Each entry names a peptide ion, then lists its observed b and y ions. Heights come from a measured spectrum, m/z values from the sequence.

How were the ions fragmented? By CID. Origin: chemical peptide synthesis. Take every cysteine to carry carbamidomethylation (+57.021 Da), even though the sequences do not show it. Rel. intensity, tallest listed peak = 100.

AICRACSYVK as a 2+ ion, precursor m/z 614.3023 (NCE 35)
185.128 : 1 [b2]
246.181 : 15 [y2]
345.159 : 2 [b3]
366.668 : 1 [b6++]
409.245 : 7 [y3]
410.184 : 3 [b7++]
442.226 : 2 [y7++]
491.715 : 9 [b8++]
496.277 : 12 [y4]
501.260 : 16 [b4]
522.242 : 13 [y8++]
541.250 : 11 [b9++]
572.297 : 7 [b5]
578.784 : 4 [y9++]
656.307 : 5 [y5]
727.344 : 17 [y6]
732.328 : 17 [b6]
819.360 : 21 [b7]
883.445 : 4 [y7]
982.423 : 82 [b8]
1043.476 : 9 [y8]
1081.492 : 100 [b9]
1156.560 : 1 [y9]

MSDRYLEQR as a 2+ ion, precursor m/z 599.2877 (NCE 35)
175.119 : 3 [y1]
219.080 : 1 [b2]
273.156 : 1 [y4++]
303.178 : 62 [y2]
327.139 : 1 [b5++]
334.107 : 1 [b3]
383.681 : 1 [b6++]
432.220 : 4 [y3]
432.738 : 61 [y6++]
448.203 : 1 [b7++]
490.208 : 10 [b4]
490.251 : 10 [y7++]
512.232 : 2 [b8++]
533.767 : 7 [y8++]
545.304 : 9 [y4]
653.271 : 3 [b5]
708.367 : 16 [y5]
766.355 : 13 [b6]
864.469 : 1 [y6]
895.398 : 100 [b7]
979.496 : 1 [y7]
1023.456 : 16 [b8]

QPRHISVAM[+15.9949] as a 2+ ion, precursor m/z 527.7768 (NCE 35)
166.053 : 1 [y1]
226.119 : 1 [b2]
237.090 : 2 [y2]
260.143 : 1 [b4++]
316.685 : 1 [b5++]
336.159 : 1 [y3]
337.171 : 1 [y6++]
360.201 : 1 [b6++]
382.220 : 1 [b3]
409.735 : 1 [b7++]
415.221 : 1 [y7++]
423.191 : 1 [y4]
445.254 : 1 [b8++]
519.279 : 100 [b4]
536.275 : 1 [y5]
632.363 : 1 [b5]
673.334 : 1 [y6]
719.395 : 1 [b6]
818.463 : 1 [b7]
829.435 : 1 [y7]
889.500 : 1 [b8]
926.488 : 1 [y8]

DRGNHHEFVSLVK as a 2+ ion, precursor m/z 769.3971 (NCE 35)
246.181 : 3 [y2]
272.135 : 3 [b2]
329.157 : 1 [b3]
359.162 : 5 [b6++]
359.265 : 5 [y3]
411.242 : 1 [y7++]
423.684 : 10 [b7++]
443.200 : 4 [b4]
446.297 : 15 [y4]
479.771 : 1 [y8++]
497.218 : 19 [b8++]
545.366 : 7 [y5]
546.752 : 31 [b9++]
548.301 : 1 [y9++]
580.259 : 39 [b5]
590.268 : 28 [b10++]
605.322 : 8 [y10++]
633.833 : 3 [y11++]
646.810 : 42 [b11++]
692.434 : 18 [y6]
696.344 : 71 [b12++]
711.884 : 100 [y12++]
717.318 : 20 [b6]
821.477 : 11 [y7]
846.360 : 19 [b7]
958.536 : 9 [y8]
993.429 : 8 [b8]
1092.497 : 25 [b9]
1095.595 : 4 [y9]
1179.529 : 3 [b10]
1209.637 : 1 [y10]
1266.659 : 4 [y11]
1292.613 : 10 [b11]
1391.682 : 8 [b12]
1422.760 : 1 [y12]

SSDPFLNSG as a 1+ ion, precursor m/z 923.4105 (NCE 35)
387.151 : 1 [b4]
390.198 : 4 [y4]
534.219 : 16 [b5]
537.267 : 2 [y5]
634.320 : 85 [y6]
647.304 : 100 [b6]
749.346 : 16 [y7]
761.346 : 88 [b7]
836.378 : 2 [y8]
848.378 : 71 [b8]

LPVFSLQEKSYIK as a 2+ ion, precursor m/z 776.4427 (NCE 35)
260.197 : 5 [y2]
310.213 : 6 [b3]
384.219 : 1 [y6++]
423.260 : 6 [y3]
457.281 : 6 [b4]
510.292 : 26 [y4]
521.800 : 3 [b9++]
544.313 : 7 [b5]
548.306 : 3 [y9++]
565.316 : 3 [b10++]
638.387 : 21 [y5]
646.848 : 3 [b11++]
657.397 : 9 [b6]
671.374 : 20 [y11++]
703.390 : 4 [b12++]
719.901 : 84 [y12++]
767.430 : 100 [y6]
785.456 : 7 [b7]
895.488 : 19 [y7]
914.498 : 16 [b8]
1008.572 : 19 [y8]
1042.593 : 15 [b9]
1095.604 : 42 [y9]
1129.625 : 8 [b10]
1242.673 : 30 [y10]
1292.688 : 13 [b11]
1341.741 : 15 [y11]
1405.773 : 26 [b12]
1438.794 : 1 [y12]

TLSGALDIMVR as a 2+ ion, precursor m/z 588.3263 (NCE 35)
175.119 : 1 [y1]
215.139 : 14 [b2]
274.187 : 6 [y2]
302.171 : 4 [b3]
317.173 : 1 [y5++]
359.193 : 1 [b4]
373.715 : 1 [y6++]
405.228 : 11 [y3]
409.234 : 1 [y7++]
430.230 : 6 [b5]
437.744 : 1 [y8++]
481.260 : 22 [y9++]
518.312 : 9 [y4]
537.802 : 2 [y10++]
543.314 : 9 [b6]
633.339 : 27 [y5]
658.341 : 5 [b7]
746.423 : 30 [y6]
771.425 : 5 [b8]
817.460 : 7 [y7]
874.482 : 16 [y8]
902.465 : 5 [b9]
961.514 : 100 [y9]
1001.534 : 4 [b10]
1074.598 : 1 [y10]

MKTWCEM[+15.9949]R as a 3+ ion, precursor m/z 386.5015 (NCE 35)
161.581 : 1 [y2++]
175.119 : 2 [y1]
181.099 : 1 [b3++]
226.102 : 1 [y3++]
260.143 : 6 [b2]
274.138 : 3 [b4++]
306.117 : 7 [y4++]
322.154 : 8 [y2]
354.154 : 5 [b5++]
361.190 : 2 [b3]
399.157 : 3 [y5++]
418.675 : 3 [b6++]
449.681 : 16 [y6++]
451.197 : 16 [y3]
492.193 : 2 [b7++]
513.728 : 100 [y7++]
547.270 : 2 [b4]
611.228 : 6 [y4]
707.300 : 1 [b5]
797.307 : 1 [y5]
836.343 : 1 [b6]
898.355 : 1 [y6]

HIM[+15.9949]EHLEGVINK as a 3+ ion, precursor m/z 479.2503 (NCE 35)
147.113 : 5 [y1]
237.158 : 1 [y4++]
251.150 : 12 [b2]
261.156 : 6 [y2]
264.118 : 1 [b4++]
330.190 : 1 [y6++]
332.647 : 17 [b5++]
374.240 : 8 [y3]
386.732 : 19 [y7++]
389.189 : 15 [b6++]
453.711 : 16 [b7++]
455.261 : 11 [y8++]
473.308 : 100 [y4]
482.221 : 4 [b8++]
527.228 : 3 [b4]
530.330 : 17 [y5]
531.755 : 28 [b9++]
588.298 : 14 [b10++]
593.300 : 14 [y10++]
645.319 : 40 [b11++]
649.842 : 20 [y11++]
659.372 : 22 [y6]
664.287 : 14 [b5]
772.456 : 9 [y7]
777.371 : 1 [b6]
906.414 : 1 [b7]
909.515 : 1 [y8]
963.435 : 1 [b8]
1038.558 : 1 [y9]
1062.504 : 3 [b9]

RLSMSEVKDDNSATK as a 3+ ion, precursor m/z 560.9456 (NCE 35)
179.116 : 1 [b3++]
248.160 : 4 [y2]
260.640 : 1 [y5++]
270.192 : 2 [b2]
288.152 : 2 [b5++]
318.153 : 1 [y6++]
319.198 : 2 [y3]
357.224 : 3 [b3]
402.208 : 2 [b7++]
406.230 : 2 [y4]
439.714 : 26 [y8++]
466.255 : 5 [b8++]
488.265 : 8 [b4]
489.249 : 78 [y9++]
520.273 : 20 [y5]
523.769 : 21 [b9++]
553.770 : 2 [y10++]
575.297 : 7 [b5]
581.282 : 22 [b10++]
597.286 : 12 [y11++]
635.299 : 11 [y6]
638.304 : 5 [b11++]
681.820 : 3 [b12++]
704.340 : 100 [b6]
706.322 : 14 [y13++]
717.338 : 6 [b13++]
750.326 : 80 [y7]
762.864 : 6 [y14++]
767.862 : 23 [b14++]
803.408 : 57 [b7]
878.421 : 21 [y8]
931.503 : 1 [b8]
977.490 : 2 [y9]
1046.530 : 1 [b9]
1106.532 : 1 [y10]
1161.557 : 1 [b10]
1193.564 : 1 [y11]
1411.637 : 1 [y13]

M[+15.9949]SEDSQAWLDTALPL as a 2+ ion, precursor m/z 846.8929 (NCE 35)
229.155 : 1 [y2]
342.239 : 8 [y3]
364.117 : 1 [b3]
413.276 : 2 [y4]
479.144 : 1 [b4]
514.324 : 11 [y5]
566.176 : 3 [b5]
629.350 : 12 [y6]
694.235 : 8 [b6]
742.435 : 43 [y7]
765.272 : 16 [b7]
928.514 : 16 [y8]
951.351 : 47 [b8]
999.551 : 10 [y9]
1064.435 : 20 [b9]
1127.609 : 3 [y10]
1179.462 : 5 [b10]
1214.642 : 2 [y11]
1280.510 : 2 [b11]
1329.668 : 1 [y12]
1351.547 : 12 [b12]
1458.711 : 1 [y13]
1464.631 : 100 [b13]
1561.684 : 1 [b14]

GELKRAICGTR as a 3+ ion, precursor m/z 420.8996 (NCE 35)
138.587 : 1 [y2++]
167.098 : 1 [y3++]
175.119 : 2 [y1]
187.071 : 8 [b2]
247.113 : 2 [y4++]
276.167 : 1 [y2]
292.679 : 2 [b5++]
300.155 : 1 [b3]
303.655 : 1 [y5++]
333.188 : 10 [y3]
339.174 : 1 [y6++]
384.740 : 2 [b7++]
417.224 : 1 [y7++]
428.250 : 1 [b4]
464.755 : 2 [b8++]
481.272 : 44 [y8++]
493.219 : 21 [y4]
493.266 : 21 [b9++]
537.814 : 100 [y9++]
543.790 : 1 [b10++]
584.352 : 1 [b5]
602.335 : 1 [y10++]
606.303 : 2 [y5]
655.389 : 1 [b6]
677.340 : 3 [y6]
768.473 : 1 [b7]
833.441 : 1 [y7]
928.503 : 1 [b8]
985.525 : 1 [b9]
1086.572 : 1 [b10]